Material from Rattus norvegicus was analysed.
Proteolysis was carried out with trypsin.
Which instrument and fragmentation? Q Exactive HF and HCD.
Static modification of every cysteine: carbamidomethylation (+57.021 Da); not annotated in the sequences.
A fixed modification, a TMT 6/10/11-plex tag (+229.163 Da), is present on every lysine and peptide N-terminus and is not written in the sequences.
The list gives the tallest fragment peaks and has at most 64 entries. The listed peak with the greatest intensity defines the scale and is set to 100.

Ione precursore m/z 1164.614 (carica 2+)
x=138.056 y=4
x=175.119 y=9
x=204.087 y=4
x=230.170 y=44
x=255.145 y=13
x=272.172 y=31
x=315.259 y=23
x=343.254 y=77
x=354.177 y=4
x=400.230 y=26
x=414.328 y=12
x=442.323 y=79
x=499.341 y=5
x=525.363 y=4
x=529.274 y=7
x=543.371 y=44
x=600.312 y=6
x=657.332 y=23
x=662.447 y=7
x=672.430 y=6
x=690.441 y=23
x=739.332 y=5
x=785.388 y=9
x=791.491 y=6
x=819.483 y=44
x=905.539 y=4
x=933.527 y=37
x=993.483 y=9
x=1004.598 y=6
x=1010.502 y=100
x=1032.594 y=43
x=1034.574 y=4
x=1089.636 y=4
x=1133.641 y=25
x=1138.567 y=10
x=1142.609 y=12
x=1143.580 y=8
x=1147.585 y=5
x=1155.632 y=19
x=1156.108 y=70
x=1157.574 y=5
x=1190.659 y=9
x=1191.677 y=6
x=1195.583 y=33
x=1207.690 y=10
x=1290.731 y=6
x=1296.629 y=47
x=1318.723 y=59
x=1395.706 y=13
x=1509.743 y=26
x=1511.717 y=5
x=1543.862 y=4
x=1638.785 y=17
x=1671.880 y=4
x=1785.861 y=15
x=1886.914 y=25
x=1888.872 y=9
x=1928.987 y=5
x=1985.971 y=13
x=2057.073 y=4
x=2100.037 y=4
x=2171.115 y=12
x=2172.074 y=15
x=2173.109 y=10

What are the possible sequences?
LVTFENVTGQPQQGAEQPR, secure

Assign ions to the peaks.
y1 at 175.12; cleaved tag at 230.17; y2-NH3 at 255.15; y2 at 272.17; a1 at 315.26; b1 at 343.25; int(QPQ) at 354.18; y3 at 400.23; a2 at 414.33; b2 at 442.32; b3-H2O at 525.36; y4 at 529.27; b3 at 543.37; y5 at 600.31; y6 at 657.33; a4 at 662.45; b4-H2O at 672.43; b4 at 690.44; y7 at 785.39; a5 at 791.49; b5 at 819.48; b6 at 933.53; y18++ at 993.48; a7 at 1004.60; y9 at 1010.50; b7 at 1032.59; b8 at 1133.64; y10 at 1138.57; prec-NH3++ at 1156.11; b9 at 1190.66; y11 at 1195.58; a10 at 1290.73; y12 at 1296.63; b10 at 1318.72; y13 at 1395.71; y14 at 1509.74; y15 at 1638.79; b13 at 1671.88; y16 at 1785.86; y17 at 1886.91; b16 at 1928.99; y18 at 1985.97; b17 at 2057.07

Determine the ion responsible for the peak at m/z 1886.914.
m/z 1886.914: y17, the last 17 residues (TFENVTGQPQQGAEQPR), charge 1+.

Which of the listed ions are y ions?
y1, y2, y3, y4, y5, y6, y7, y9, y10, y11, y12, y13, y14, y15, y16, y17 and y18.

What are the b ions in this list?
b1, b2, b3, b4, b5, b6, b7, b8, b9, b10, b13, b16 and b17.

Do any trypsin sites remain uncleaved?
Missed sites: 0.